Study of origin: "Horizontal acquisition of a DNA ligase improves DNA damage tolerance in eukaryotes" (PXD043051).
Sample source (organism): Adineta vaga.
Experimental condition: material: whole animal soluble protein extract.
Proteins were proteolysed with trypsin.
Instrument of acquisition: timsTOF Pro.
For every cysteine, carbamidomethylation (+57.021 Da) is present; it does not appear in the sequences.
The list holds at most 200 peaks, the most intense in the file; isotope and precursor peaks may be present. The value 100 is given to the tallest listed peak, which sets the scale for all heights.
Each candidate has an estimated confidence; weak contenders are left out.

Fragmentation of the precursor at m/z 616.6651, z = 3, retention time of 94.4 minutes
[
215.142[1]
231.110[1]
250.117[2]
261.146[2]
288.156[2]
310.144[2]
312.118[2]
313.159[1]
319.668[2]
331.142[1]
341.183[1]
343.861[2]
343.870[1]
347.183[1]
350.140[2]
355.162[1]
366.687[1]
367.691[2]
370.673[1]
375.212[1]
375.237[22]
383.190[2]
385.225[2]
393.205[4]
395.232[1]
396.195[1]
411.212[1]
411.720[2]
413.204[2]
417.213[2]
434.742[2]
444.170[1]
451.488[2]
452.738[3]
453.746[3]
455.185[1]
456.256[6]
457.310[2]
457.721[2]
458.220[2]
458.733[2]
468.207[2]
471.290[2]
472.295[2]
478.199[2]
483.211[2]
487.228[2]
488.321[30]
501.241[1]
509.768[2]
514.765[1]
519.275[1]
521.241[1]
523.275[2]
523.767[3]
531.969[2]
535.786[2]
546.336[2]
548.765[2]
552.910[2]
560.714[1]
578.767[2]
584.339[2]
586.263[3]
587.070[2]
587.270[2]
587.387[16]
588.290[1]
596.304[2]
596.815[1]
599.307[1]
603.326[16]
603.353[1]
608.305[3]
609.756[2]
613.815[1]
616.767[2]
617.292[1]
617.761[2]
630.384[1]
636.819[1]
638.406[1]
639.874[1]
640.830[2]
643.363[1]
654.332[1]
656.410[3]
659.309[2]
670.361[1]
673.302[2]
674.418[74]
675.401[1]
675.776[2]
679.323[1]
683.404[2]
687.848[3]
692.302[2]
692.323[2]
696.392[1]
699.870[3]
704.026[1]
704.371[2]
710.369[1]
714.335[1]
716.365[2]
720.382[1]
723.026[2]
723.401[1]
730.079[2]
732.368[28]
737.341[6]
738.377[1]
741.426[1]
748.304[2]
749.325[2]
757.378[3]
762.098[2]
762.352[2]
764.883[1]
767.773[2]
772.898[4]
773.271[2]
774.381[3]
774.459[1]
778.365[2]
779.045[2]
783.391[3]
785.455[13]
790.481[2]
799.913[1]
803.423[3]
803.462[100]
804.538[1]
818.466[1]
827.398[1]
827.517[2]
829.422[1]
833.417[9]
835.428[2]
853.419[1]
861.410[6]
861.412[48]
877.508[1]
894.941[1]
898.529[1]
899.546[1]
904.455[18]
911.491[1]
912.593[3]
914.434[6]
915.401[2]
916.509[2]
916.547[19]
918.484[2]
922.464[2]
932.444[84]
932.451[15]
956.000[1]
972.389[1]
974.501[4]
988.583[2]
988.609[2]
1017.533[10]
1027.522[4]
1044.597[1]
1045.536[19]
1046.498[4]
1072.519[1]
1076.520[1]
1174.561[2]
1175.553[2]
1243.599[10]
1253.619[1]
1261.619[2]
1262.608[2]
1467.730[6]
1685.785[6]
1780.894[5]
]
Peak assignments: 375.24 = y3 +TVR; 488.32 = y4 +L; 587.39 = y5 +V; 674.42 = y6 +S; 803.46 = y7 +E; 916.55 = y8 +I; 456.26 = b4; 603.33 = b5 +F; 732.37 = b6 +E; 366.69 = b6++; 861.41 = b7 +E; 932.44 = b8 +A; 1045.54 = b9 +I; 523.28 = b9++; 1174.56 = b10 +E; 1261.62 = b11 +S; 471.29 = y4-NH3; 656.41 = y6-H2O; 785.46 = y7-H2O; 898.53 = y8-H2O; 914.43 = b8-H2O; 457.72 = b8-H2O++; 1027.52 = b9-H2O; 1243.60 = b11-H2O; 704.37 = a6; 833.42 = a7; 904.46 = a8; 1017.53 = a9; 458.22 = b8-H2O++ iso1
Possible identities:
#1 ARDIFEEAIESVLTVR [confident]
PTMs: none; Molecular formula: C81H134N22O27; Monoisotopic mass: 1846.9789 Da; Mass error: -2.9 ppm; Share of listed intensity explained: 60%; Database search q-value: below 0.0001; Residues the ladder does not order: A1-I4, T14-R16